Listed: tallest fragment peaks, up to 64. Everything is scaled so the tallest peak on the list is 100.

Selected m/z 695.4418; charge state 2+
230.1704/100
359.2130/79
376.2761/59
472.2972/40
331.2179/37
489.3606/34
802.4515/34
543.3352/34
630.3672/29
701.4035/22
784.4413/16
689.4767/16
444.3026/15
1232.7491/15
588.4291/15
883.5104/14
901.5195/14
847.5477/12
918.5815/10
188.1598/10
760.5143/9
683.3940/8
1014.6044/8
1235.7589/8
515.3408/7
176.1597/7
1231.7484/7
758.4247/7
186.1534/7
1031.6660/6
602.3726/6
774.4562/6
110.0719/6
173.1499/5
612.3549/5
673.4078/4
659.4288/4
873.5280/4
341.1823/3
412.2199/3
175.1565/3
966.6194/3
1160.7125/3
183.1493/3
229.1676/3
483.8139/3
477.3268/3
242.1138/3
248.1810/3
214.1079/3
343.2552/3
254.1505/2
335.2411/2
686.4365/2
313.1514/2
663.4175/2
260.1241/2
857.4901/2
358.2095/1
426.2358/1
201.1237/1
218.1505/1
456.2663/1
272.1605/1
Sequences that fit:
  (+229.16)-ELASATVIK(+229.16) [99%]
PTMs: a TMT 6/10/11-plex tag on the N-terminus and a TMT 6/10/11-plex tag on K9
Formula: C57[13C]8H114N12[15N]2O18
Mass error: +3.3 ppm
Intensity explained: 84%
Cleavages seen: 8 of 8
From protein: MICOS complex subunit Mic27 (Apool, Q78IK4)
Position in protein: 223-231
Organism: Mus musculus
Annotated peaks: 230.1704 = tag ion, 359.2130 = b(1), 376.2761 = y(1), 472.2972 = b(2), 331.2179 = a(1), 489.3606 = y(2), 802.4515 = b(6), 543.3352 = b(3), 630.3672 = b(4), 701.4035 = b(5), 784.4413 = b(6)-H2O, 689.4767 = y(4), 444.3026 = a(2), 588.4291 = y(3), 883.5104 = b(7)-H2O, 901.5195 = b(7), 847.5477 = y(6), 918.5815 = y(7), 760.5143 = y(5), 683.3940 = b(5)-H2O, 1014.6044 = b(8), 515.3408 = a(3), 1031.6660 = y(8), 602.3726 = a(4), 774.4562 = a(6), 612.3549 = b(4)-H2O, 673.4078 = a(5), 873.5280 = a(7), 242.1138 = int. SAT-H2O, 254.1505 = int. LAS-H2O, 686.4365 = precursor-H2O++, 260.1241 = int. SAT, 201.1237 = int. TV, 272.1605 = int. LAS

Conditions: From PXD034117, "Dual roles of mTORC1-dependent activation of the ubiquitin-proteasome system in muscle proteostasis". Sample organism: Mus musculus. Experimental condition: material: skeletal muscle. The enzyme used for digestion was trypsin. The instrument in this experiment was Q Exactive HF.